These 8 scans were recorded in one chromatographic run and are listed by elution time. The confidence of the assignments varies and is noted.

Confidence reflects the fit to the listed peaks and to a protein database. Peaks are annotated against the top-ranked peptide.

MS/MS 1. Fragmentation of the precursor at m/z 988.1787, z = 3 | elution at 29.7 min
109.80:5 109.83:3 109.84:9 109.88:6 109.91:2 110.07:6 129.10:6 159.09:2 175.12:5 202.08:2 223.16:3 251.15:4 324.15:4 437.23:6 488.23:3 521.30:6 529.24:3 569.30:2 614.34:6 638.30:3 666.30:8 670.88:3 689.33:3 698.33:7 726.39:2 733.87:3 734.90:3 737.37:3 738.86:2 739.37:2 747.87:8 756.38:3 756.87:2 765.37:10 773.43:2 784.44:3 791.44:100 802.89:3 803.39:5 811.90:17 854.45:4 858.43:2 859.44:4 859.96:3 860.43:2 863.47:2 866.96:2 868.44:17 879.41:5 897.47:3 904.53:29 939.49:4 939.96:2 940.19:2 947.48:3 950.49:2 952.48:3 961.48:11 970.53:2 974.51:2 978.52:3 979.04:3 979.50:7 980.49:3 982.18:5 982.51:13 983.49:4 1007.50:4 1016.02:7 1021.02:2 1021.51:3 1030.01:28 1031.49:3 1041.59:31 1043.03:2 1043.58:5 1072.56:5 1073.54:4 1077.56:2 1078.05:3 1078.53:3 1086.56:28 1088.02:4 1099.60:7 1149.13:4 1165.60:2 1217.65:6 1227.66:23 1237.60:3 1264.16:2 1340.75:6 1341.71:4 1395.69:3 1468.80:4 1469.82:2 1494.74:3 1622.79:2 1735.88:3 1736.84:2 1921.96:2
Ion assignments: none made
Assignment: no confident match
Neutral mass: 2961.514 Da

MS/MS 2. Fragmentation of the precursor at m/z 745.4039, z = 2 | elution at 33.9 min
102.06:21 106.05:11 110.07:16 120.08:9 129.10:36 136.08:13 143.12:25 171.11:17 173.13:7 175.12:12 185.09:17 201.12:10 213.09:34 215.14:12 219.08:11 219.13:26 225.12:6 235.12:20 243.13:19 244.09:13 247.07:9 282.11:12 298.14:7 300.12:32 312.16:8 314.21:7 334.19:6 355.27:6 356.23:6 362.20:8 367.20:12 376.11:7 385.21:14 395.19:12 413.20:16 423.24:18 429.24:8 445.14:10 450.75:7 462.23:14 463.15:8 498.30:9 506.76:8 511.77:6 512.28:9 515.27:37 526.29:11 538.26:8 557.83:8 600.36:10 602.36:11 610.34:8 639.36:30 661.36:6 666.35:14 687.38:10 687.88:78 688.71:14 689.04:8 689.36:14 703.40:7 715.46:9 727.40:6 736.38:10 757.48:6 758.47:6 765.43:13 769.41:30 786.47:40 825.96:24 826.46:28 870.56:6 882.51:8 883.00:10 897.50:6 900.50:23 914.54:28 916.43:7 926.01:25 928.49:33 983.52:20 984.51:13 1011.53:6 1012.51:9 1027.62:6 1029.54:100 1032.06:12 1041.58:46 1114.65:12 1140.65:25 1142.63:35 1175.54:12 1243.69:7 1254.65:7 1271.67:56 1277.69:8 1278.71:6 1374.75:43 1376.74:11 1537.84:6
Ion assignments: 1029.54: b9 | 1271.67: b11 | 515.27: b9(2+) | 1142.63: b10 | 219.13: y2 | 900.50: b8 | 102.06: imm(E) | 106.05: y1 | 687.38: b6 | 600.36: b5 | 201.12: y2-18 | 1012.51: b9-17 | 506.76: b9-17(2+) | 1254.65: b11-17 | 450.75: b8(2+) | 355.27: b3 | 1011.53: b9-18
Assignment: KLLNMSVNEIELS, probability 99%
Precursor mass error: +5.0 ppm; Neutral mass: 1488.793 Da; Peptide ends: one end was not made by the enzyme; Residues whose order the peaks leave open: K1-L3, N4-M5, V7-N8

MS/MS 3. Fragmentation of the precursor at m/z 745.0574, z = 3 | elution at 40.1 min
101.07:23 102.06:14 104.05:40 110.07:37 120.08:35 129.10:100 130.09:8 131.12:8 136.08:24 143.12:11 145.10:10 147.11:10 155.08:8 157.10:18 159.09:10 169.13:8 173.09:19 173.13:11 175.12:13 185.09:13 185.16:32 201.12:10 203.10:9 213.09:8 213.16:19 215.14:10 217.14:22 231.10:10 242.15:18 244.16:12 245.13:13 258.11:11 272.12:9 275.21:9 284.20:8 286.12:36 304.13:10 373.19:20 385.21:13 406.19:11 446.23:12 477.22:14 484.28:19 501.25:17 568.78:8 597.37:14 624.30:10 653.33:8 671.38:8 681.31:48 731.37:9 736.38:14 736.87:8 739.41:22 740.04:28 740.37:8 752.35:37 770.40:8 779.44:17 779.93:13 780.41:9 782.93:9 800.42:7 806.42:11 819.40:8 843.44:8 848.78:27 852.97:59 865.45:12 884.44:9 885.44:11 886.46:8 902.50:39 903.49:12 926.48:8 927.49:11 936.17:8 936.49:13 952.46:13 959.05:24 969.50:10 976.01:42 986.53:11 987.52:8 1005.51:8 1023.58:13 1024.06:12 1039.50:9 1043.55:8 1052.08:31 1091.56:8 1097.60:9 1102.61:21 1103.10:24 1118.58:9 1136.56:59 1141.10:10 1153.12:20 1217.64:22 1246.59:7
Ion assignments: 1136.56: y11 | 681.31: y6 | 752.35: y7 | 120.08: imm(F) | 185.16: a2 | 101.07: imm(Q) | 373.19: int(PFQ) | 213.16: b2 | 484.28: b5 | 242.15: int(VAA) | 501.25: int(PFQQ) | 477.22: y4 | 597.37: b6 | 102.06: imm(E) | 175.12: y1 | 952.46: y9 | 385.21: int(AAEL) | 865.45: y8 | 406.19: y3 | 304.13: y5-17(2+) | 624.30: y5 | 1039.50: y10 | 272.12: int(AAE) | 1097.60: b10 | 568.78: y11(2+) | 284.20: b3 | 1246.59: y12-18
Assignment: IVAAELPFQQPSSLAGFAGC[+71.0371]R, probability 75%; or something else, probability 25%
Neutral mass: 2232.150 Da

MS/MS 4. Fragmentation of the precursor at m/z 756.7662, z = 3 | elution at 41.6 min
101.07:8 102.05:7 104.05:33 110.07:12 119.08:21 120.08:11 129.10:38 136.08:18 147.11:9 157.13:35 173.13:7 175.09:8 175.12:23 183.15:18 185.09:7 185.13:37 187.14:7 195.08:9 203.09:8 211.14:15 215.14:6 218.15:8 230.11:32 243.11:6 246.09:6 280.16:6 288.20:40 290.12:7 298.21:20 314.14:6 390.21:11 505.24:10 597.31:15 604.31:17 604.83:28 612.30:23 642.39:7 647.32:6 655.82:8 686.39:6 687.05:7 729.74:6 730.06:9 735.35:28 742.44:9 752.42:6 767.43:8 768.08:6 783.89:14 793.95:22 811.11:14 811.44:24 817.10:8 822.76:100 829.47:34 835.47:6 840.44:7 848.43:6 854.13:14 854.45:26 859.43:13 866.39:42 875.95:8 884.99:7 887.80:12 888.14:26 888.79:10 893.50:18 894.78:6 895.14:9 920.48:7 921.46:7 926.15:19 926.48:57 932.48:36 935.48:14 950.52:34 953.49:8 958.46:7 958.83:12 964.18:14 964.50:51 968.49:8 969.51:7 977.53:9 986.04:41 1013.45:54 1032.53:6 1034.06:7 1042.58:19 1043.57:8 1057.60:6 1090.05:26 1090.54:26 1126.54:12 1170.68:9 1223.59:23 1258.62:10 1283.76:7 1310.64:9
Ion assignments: 986.04: y19(2+) | 129.10: y1-18 | 185.13: b2 | 157.13: a2 | 950.52: y18(2+) | 829.47: y16(2+) | 793.95: y15(2+) | 298.21: b3 | 1042.58: y20(2+) | 893.50: y17(2+) | 977.53: y19-17(2+) | 1170.68: y11 | 147.11: y1 | 742.44: y14(2+) | 101.07: imm(Q) | 968.49: b10-17 | 218.15: y2 | 1283.76: y12 | 642.39: y12(2+) | 1034.06: y20-17(2+) | 884.99: y17-17(2+) | 314.14: int(ANQ) | 1057.60: y10
Assignment: ALLANQACSLILN[-17.0265]GRITTTLAK, probability 65%; or something else, probability 35%
Neutral mass: 2267.277 Da

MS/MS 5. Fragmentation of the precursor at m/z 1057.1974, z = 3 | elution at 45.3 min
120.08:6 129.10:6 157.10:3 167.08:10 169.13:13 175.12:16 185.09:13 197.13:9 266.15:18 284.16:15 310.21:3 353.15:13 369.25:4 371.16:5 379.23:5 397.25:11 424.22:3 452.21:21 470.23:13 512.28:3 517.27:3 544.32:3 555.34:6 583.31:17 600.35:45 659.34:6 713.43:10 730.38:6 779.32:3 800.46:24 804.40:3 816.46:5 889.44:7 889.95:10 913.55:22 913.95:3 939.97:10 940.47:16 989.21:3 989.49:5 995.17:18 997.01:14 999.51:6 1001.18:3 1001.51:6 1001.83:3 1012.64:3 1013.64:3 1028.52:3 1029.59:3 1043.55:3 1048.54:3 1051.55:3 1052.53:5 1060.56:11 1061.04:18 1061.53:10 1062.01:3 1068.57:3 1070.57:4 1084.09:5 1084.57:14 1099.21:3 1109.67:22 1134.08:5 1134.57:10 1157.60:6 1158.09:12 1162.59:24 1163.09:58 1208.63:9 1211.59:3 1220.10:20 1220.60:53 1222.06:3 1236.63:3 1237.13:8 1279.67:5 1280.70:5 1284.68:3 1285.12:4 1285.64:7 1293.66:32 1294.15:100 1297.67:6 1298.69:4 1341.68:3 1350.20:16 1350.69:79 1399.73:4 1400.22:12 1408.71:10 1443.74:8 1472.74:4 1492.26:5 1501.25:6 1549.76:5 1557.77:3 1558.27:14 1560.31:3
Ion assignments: 1294.15: y22(2+) | 1350.69: y23(2+) | 1163.09: y20(2+) | 1220.60: y21(2+) | 452.21: b5-18 | 1061.04: y18(2+) | 995.17: y26(3+) | 583.31: b6 | 940.47: y16(2+) | 175.12: y1 | 997.01: y17(2+) | 353.15: b4-18 | 185.09: int(PS) | 470.23: b5 | 1400.22: y24(2+) | 397.25: int(PSVL) | 167.08: int(PS-18) | 1134.57: y19(2+) | 889.95: y15(2+) | 1443.74: y25(2+) | 1285.64: y22-17(2+) | 120.08: imm(F) | 730.38: b7 | 1052.53: y18-17(2+) | 1549.76: y27(2+) | 371.16: b4 | 1492.26: y26(2+) | 1285.12: y22-18(2+) | 517.27: y4 | 544.32: int(PSVLF) | 1341.68: y23-18(2+) | 157.10: int(PS-28) | 1211.59: y21-18(2+)
Assignment: ADPSVLFDGFQLTGLNN[+0.9840]VSYREVEQVDR, probability 25%; or ADPSVLFDGFQ[+0.9840]LTGLNNVSYREVEQVDR, probability 20%; or ADPSVLFDGFQLTGLN[+0.9840]NVSYREVEQVDR, probability 20%; or something else, probability 35%
Neutral mass: 3168.570 Da

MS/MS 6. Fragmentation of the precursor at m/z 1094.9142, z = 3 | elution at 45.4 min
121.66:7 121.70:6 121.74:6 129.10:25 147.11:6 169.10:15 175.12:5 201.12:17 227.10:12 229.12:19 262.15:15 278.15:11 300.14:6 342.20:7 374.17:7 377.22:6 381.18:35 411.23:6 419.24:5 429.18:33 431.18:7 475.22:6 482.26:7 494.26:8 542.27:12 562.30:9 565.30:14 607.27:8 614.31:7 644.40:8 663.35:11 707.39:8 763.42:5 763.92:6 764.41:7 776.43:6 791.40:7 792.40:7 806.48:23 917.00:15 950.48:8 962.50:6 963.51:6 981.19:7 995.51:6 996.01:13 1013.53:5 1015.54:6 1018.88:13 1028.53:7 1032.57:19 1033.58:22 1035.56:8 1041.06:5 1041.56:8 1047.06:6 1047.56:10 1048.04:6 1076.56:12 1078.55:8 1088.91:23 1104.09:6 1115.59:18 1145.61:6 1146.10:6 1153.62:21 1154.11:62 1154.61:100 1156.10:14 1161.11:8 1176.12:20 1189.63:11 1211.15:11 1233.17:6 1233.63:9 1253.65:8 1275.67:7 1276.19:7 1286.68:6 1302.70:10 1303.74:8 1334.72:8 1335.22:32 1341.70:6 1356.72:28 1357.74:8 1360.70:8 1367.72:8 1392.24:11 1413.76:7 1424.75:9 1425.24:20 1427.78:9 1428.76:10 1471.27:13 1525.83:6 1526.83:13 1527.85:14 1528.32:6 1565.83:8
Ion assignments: 1335.22: y24(2+) | 129.10: y1-18 | 1088.91: precursor-18(3+) | 229.12: b2 | 1115.59: y20(2+) | 201.12: a2 | 1156.10: y21-18(2+) | 1471.27: y27(2+) | 1076.56: y9 | 663.35: y6 | 1392.24: y25(2+) | 1189.63: y10 | 278.15: y2 | 1302.70: y11 | 1047.56: b20(2+) | 562.30: y5 | 1161.11: b22(2+) | 1253.65: b12 | 950.48: y17-17(2+) | 1035.56: b10-18 | 342.20: b3 | 482.26: b5-18 | 614.31: b6 | 377.22: y3 | 1104.09: b21(2+) | 411.23: b4-18 | 963.51: y8+i | 776.43: y7 | 962.50: y8 | 147.11: y1 | 1286.68: y23(2+) | 1015.54: y18(2+)
Assignment: EVISANPDKVAEIQGGN[+0.9840]EKLLNWLTGQVMK, probability 55%; or EVISANPDKVAEIQ[+0.9840]GGNEKLLNWLTGQVMK, probability 40%
Neutral mass: 3281.721 Da

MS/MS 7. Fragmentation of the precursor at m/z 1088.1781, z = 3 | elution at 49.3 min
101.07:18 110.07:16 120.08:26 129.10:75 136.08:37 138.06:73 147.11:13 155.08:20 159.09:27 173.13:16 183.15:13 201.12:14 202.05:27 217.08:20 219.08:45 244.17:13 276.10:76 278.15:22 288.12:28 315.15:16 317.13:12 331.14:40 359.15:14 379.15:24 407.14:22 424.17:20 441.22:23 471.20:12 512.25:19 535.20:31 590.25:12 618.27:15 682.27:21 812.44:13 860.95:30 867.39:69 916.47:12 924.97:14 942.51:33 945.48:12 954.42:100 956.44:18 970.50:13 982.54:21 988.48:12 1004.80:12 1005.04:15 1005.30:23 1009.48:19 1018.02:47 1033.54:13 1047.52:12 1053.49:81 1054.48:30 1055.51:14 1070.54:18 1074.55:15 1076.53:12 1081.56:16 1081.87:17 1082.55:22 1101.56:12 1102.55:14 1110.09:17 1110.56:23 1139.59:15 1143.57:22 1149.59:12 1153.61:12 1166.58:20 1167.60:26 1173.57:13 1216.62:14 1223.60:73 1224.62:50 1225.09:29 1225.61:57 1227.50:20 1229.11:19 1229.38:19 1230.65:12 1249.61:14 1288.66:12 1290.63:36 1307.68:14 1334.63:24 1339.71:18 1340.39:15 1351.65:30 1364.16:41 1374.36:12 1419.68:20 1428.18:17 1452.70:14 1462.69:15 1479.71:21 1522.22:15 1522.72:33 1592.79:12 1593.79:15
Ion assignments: 954.42: y8 | 1053.49: y9 | 276.10: b3 | 129.10: y1-18 | 1223.60: y11 | 867.39: y7 | 1018.02: y17(2+) | 219.08: b2 | 1364.16: y23(2+) | 136.08: imm(Y) | 1290.63: y22(2+) | 1522.72: y26(2+)+i | 535.20: b5 | 1351.65: y12 | 860.95: y15(2+) | 1225.09: y21(2+) | 159.09: imm(W) | 120.08: imm(F) | 1167.60: y20(2+) | 379.15: a4 | 1334.63: y12-17 | 441.22: y3 | 278.15: y2 | 407.14: b4 | 682.27: b6 | 1479.71: y13 | 1166.58: y10 | 1227.50: b11 | 1419.68: y24-17(2+) | 155.08: b2-64 | 512.25: y4 | 101.07: imm(Q) | 1110.09: y19(2+) | 1428.18: y24(2+) | 315.15: int(WQ) | 618.27: b6-64 | 1462.69: y13-17 | 1522.22: y26(2+) | 1074.55: y18(2+) | 1593.79: y14+i | 924.97: y16(2+) | 147.11: y1 | 471.20: b5-64 | 317.13: int(GMQ) | 916.47: y16-17(2+) | 590.25: int(PEEAY) | 1101.56: y19-17(2+) | 1592.79: y14
Assignment: AM[+15.9949]GMQFMDDAIWQKLQQGIVSPEEAYMK isolated at M+1, probability 85%; or SMGMQFMDDAIWQKLQQGIVSPEEAYMK isolated at M+1, probability 10%
Neutral mass: 3261.512 Da (M+1 peak); Residues whose order the peaks leave open: A1-M2, P22-E24

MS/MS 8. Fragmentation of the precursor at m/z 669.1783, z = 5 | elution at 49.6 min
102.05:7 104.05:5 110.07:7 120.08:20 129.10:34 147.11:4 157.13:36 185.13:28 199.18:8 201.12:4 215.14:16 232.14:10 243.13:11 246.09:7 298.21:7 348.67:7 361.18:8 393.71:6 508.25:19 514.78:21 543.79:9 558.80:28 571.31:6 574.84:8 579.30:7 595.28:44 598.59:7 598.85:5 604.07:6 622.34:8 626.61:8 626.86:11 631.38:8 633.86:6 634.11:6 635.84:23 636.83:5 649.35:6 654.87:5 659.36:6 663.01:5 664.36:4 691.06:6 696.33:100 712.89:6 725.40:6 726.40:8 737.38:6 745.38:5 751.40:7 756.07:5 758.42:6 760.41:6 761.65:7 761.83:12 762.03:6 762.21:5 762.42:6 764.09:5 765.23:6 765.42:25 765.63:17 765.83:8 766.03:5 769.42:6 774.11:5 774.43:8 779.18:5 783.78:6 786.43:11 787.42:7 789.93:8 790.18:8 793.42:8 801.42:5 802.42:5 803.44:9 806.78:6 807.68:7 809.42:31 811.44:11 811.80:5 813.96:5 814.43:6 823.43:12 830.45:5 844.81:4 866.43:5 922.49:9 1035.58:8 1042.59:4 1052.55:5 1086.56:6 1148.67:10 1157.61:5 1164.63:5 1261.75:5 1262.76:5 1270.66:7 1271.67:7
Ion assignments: 696.33: y6 | 595.28: y5 | 157.13: a2 | 809.42: y7 | 185.13: b2 | 635.84: b11(2+) | 514.78: b9(2+) | 120.08: imm(F) | 508.25: y4 | 215.14: int(IT) | 243.13: int(IE) | 786.43: b7 | 232.14: y2 | 922.49: y8 | 1035.58: y18(2+) | 361.18: y3 | 1271.67: b11+i | 298.21: b3 | 1270.66: b11 | 348.67: y6(2+) | 102.05: imm(E) | 110.07: imm(H) | 806.78: b21(3+) | 760.41: y13(2+) | 571.31: b10(2+) | 393.71: b7(2+) | 1164.63: y10
Assignment: LALVHDHIEIEPSPIRNKILEIITSFEGR isolated at M+2, probability 98%
Neutral mass: 3340.855 Da (M+2 peak); Residues whose order the peaks leave open: L1-A2, V4-H7, I8-E9, P12-R16, N17-I19, L20-E21, G28-R29

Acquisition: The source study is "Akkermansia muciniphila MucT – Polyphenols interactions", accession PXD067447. The sample material stems from Akkermansia muciniphila ATCC BAA-835. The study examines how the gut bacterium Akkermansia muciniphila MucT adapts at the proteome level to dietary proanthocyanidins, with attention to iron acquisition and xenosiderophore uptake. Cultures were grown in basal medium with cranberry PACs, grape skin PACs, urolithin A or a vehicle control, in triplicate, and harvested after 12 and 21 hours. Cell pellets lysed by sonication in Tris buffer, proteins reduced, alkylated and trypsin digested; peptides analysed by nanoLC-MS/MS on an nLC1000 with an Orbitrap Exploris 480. Sample details: strain: MucT (ATCC BAA-835); material: cells; medium: basal medium; treatment: vehicle control; time: 12 h. Protease for the digest: trypsin. The peptide ions were fragmented by HCD; the mass spectrometer was Orbitrap Exploris 480.